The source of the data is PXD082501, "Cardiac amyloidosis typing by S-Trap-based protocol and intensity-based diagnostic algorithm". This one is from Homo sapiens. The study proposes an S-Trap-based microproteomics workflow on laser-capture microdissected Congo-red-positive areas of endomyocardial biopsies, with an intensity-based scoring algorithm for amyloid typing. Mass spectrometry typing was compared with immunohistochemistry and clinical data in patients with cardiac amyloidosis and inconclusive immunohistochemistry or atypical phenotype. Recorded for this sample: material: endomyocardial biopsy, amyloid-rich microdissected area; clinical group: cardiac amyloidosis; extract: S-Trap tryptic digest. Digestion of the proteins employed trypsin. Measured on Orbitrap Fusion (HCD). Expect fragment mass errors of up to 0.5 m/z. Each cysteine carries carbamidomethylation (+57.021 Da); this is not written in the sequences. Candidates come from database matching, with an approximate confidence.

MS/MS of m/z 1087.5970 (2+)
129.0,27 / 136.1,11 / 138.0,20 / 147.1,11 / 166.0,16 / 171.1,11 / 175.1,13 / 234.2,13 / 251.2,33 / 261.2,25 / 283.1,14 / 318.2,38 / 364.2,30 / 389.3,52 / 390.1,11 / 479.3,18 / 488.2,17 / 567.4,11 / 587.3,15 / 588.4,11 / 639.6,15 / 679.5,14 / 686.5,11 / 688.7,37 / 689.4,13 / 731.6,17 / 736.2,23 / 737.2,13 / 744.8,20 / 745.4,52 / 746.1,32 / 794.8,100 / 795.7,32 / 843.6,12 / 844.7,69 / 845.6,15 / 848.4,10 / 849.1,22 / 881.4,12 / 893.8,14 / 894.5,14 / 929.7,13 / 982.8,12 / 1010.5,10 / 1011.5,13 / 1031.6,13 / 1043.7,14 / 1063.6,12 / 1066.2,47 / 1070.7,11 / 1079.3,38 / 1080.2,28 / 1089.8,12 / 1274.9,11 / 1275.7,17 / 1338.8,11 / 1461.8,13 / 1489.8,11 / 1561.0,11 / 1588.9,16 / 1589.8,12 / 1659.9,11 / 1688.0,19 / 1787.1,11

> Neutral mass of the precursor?
2173.179 Da = 2 × (m/z − 1.00728).

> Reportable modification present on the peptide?
Modifications to report: none.

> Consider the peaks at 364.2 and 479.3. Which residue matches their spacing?
The step is 115.1; aspartate (D) has residue mass 115.0 and matches it.

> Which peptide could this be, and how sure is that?
- IHLDCPGRIPDTIVVVAGNK	99%

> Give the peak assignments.
129.0 y1-H2O
147.1 y1
251.2 b2
261.2 y2
318.2 y3
364.2 b3
389.3 y4
390.1 y4 iso1
479.3 b4
488.2 y5
587.3 y6
686.5 y7
688.7 b12++
736.2 b6
737.2 b6 iso1
794.8 b14++

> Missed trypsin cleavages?
Yes, 1: after R8.

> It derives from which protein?
Myosin-binding protein C, cardiac-type (MYBPC3, Q14896), residues 647 to 666.

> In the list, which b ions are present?
b2, b3, b4, b6, b12 and b14.